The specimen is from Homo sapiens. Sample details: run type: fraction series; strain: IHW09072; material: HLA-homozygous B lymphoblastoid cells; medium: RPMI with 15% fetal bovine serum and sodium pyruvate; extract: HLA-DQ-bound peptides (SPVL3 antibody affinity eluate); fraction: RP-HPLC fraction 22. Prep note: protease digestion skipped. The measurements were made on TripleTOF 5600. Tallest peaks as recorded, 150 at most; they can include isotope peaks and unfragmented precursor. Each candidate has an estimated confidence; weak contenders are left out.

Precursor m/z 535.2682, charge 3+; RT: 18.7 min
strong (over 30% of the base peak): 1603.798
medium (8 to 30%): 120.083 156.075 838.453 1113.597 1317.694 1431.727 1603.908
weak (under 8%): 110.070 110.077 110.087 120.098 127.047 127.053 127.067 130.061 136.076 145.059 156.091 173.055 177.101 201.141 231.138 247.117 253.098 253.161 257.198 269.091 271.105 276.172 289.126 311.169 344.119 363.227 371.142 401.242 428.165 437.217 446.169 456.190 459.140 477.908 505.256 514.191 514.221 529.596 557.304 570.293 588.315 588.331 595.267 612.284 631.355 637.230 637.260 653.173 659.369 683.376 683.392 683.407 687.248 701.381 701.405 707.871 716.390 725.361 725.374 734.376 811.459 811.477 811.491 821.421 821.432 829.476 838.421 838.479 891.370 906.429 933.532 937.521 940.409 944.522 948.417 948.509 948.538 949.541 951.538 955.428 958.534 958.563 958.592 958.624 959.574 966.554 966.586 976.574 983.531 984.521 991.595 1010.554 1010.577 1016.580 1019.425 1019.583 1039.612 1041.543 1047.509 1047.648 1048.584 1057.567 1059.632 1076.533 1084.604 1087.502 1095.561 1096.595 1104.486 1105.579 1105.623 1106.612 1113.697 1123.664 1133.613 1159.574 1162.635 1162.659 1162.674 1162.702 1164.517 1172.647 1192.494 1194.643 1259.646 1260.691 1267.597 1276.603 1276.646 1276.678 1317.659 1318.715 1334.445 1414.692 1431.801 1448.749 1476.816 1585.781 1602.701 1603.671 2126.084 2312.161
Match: GDNGFFKILRGQDH
Conf.: high
Molecular formula: C71H106N22O21
Monoisotopic mass: 1602.7903 Da
Share of listed intensity explained: 50%
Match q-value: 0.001
Protein's organism: Homo sapiens
Stretches of unproven order: G1-D2, G11-Q12
Peaks accounted for:
110.070 imm. H
120.083 imm. F
145.059 a(2)
156.075 y(1)
173.055 b(2)
253.098 y(2)-H2O
269.091 b(3)-H2O
271.105 y(2)
344.119 b(4)
456.190 y(4)
529.596 parent-NH3+++
557.304 y(9)++
595.267 y(5)-NH3
612.284 y(5)
659.369 y(11)++
707.871 y(12)-NH3++
716.390 y(12)++
725.374 y(6)
821.421 y(7)-NH3
838.453 y(7)
948.538 y(8)-H2O
949.541 y(8)-H2O isotope
966.554 y(8)
1096.595 y(9)-NH3
1113.597 y(9)
1260.691 y(10)
1317.694 y(11)
1431.727 y(12)
1448.749 b(13)
1603.798 parent